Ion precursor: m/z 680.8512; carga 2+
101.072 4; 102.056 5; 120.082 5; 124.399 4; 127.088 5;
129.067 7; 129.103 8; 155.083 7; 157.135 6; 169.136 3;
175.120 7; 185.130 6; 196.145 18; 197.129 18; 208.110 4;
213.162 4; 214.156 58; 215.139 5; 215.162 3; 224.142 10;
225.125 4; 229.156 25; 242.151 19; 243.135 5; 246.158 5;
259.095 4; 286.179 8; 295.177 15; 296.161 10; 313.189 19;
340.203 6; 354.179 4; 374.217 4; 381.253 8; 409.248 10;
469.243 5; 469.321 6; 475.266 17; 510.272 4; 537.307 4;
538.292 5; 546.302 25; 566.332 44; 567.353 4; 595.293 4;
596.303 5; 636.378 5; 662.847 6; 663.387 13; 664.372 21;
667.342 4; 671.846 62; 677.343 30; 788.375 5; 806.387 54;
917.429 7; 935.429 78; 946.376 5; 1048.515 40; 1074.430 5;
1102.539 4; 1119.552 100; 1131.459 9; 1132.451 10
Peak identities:
ion	m/z
a1	101.072
immonium E	102.056
internal-IA-CO	157.135
y1	175.120
internal-IA	185.130
a2	214.156
internal-LE-CO	215.139
b2-H2O	224.142
b2-NH3	225.125
b2	242.151
internal-LE	243.135
y2	246.158
internal-EE	259.095
b3-H2O	295.177
b3-NH3	296.161
b3	313.189
y3	374.217
b4-NH3	409.248
y4	475.266
b5-H2O	537.307
b5-NH3	538.292
y5	546.302
parent-H2O++	671.846
y6	677.343
y7-H2O	788.375
y7	806.387
y8	935.429
y9	1048.515
y10	1119.552
Sequences that fit:
1) QIALEEMATQAR [high]
2) QIALEEMTAQAR [very low]
Calculated monoisotopic mass: 1359.6816 Da
Mass error: +4.6 ppm
Explained intensity: 68%
Cleavages seen: 10 of 11
Protein: UPF0145 protein SAMN02745219_00962 (SAMN02745219_00962, A0A1M6DLC1)
Residues: 59-70
Precursor neutral mass: 1359.688 Da

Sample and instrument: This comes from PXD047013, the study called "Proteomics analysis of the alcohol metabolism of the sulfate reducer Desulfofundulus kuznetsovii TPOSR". The sample analysed here came from Desulfofundulus sp. TPOSR. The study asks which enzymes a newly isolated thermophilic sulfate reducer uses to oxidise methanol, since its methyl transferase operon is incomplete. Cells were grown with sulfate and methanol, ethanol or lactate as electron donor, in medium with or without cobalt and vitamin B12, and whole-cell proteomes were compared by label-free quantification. Experimental condition: strain: TPOSR (DSM 110707); genome: GCF_011393055.1; material: cells; time: mid-exponential phase. The sample was digested using trypsin. Instrument used: Orbitrap Exploris 480. Fragmentation used: HCD.